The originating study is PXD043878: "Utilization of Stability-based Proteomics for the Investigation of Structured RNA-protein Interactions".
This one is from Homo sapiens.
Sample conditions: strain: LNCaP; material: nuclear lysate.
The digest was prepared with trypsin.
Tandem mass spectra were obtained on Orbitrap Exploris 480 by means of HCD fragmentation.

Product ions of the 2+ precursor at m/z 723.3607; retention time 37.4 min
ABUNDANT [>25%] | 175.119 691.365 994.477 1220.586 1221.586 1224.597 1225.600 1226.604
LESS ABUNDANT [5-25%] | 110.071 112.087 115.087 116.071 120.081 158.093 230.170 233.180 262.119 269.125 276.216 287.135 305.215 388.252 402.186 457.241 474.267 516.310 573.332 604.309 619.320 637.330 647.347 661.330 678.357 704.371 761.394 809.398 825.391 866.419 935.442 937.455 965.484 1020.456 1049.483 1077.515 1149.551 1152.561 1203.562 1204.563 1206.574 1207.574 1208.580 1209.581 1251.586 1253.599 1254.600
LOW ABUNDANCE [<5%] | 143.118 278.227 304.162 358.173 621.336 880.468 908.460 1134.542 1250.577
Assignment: (+304.21)-M(+15.99)GAGMGFGLER
Certainty: very high
Not ruled out: -
Elemental formula: C55[13C]7H101N15[15N]2O18S2
Calculated mass: 1444.7127 Da
Precursor error: -4.1 ppm
Matched intensity: 39%
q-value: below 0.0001
Protein match: Heterogeneous nuclear ribonucleoprotein M (HNRNPM, P52272)
Protein positions: 486-496
Residues whose order the peaks leave open: G8-L9
Ions assigned:
175.12: y1
691.37: p-CH4SO²⁺
994.48: y10
120.08: imm. F
761.39: b6-CH4SO
305.22: intact tag
937.46: y9
965.48: b8-CH4SO
866.42: y8
158.09: y1-NH3
678.36: y6
287.14: y2-NH3
573.33: b4-CH4SO
637.33: b4
474.27: y4
112.09: imm. R-NH3
825.39: b6
704.37: b5-CH4SO
457.24: y4-NH3
1254.60: b10-H2O 13C
661.33: y6-NH3
516.31: b3-CH4SO
1253.60: b10-H2O
604.31: y5-NH3
262.12: GFG internal
809.40: y7
619.32: b4-H2O
304.16: y2
621.34: y5
908.46: b7-CH4SO